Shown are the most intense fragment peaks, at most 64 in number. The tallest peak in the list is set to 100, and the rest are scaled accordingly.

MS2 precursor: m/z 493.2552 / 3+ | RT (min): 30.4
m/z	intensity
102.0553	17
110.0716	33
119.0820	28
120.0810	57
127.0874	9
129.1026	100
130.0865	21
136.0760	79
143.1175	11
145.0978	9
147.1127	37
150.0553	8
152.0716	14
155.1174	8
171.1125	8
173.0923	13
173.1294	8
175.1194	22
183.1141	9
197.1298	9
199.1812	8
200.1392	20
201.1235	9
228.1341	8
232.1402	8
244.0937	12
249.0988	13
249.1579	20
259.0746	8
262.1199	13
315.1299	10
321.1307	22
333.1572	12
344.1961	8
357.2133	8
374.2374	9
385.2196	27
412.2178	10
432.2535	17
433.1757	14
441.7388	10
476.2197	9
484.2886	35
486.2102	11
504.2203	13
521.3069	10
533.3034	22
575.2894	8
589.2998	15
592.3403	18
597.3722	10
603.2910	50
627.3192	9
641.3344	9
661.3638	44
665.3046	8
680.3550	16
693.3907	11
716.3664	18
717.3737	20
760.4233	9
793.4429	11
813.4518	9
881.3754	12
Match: RLDVLSEMYHSK (good)
Mods: none
Molecular formula: C64H104N18O20S
Calculated monoisotopic mass: 1476.7395 Da
Explained intensity: 36%
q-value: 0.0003
From protein: Ribosome-binding ATPase YchF (ychF, B0M8Y9)
Location: 59-70
Observed mass: 1476.744 Da
Order not fixed by the main ion series: R1-D3, S6-E7, M8-S11
Fragment ions: 102.06 immonium E, 110.07 immonium H, 127.09 b2-NH3(2+), 129.10 y1-H2O, 130.09 y1-NH3, 136.08 immonium Y, 147.11 y1, 333.16 y5(2+), 385.22 b3, 484.29 b4, 597.37 b5, 665.30 y5, 813.45 b7, 881.38 y7

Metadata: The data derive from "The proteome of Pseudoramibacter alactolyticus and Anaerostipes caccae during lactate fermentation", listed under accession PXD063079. The study's record names Anaerostipes caccae and Pseudoramibacter alactolyticus. Sample conditions: material: cells; time: mid-exponential phase. Cleaved with trypsin. Measured on Q Exactive (HCD).